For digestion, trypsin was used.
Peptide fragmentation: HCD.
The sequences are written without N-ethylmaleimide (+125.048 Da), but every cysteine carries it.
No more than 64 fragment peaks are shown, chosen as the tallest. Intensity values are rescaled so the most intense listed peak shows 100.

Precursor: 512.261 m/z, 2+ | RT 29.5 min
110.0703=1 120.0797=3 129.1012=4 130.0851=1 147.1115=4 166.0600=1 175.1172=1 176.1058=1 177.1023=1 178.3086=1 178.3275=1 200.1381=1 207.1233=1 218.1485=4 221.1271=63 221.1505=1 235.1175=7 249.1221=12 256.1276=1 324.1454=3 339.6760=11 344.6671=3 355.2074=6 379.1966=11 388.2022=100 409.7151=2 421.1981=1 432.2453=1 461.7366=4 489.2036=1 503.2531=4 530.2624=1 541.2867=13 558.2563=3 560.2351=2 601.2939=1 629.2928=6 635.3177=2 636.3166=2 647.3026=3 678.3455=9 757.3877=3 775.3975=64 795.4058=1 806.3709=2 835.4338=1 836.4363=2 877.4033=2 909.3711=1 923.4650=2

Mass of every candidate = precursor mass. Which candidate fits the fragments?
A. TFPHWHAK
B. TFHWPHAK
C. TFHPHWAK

Choose A, TFPHWHAK. b and y ions matched: 12 for A, 9 for B and 9 for C.

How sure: high
Fragment annotation:
* 110.07 = imm H
* 120.08 = imm F
* 129.10 = y1-H2O
* 130.09 = y1-NH3
* 147.11 = y1
* 200.14 = y2-H2O
* 207.12 = int PH-CO
* 218.15 = y2
* 221.13 = a2
* 235.12 = int PH
* 249.12 = b2
* 324.15 = int HW
* 339.68 = y5 2+
* 355.21 = y3
* 388.20 = y6 2+
* 421.20 = int PHW
* 461.74 = y7 2+
* 503.25 = precursor-H2O 2+
* 541.29 = y4
* 558.26 = int PHWH
* 629.29 = int PHWHA
* 678.35 = y5
* 775.40 = y6
* 806.37 = b6
* 877.40 = b7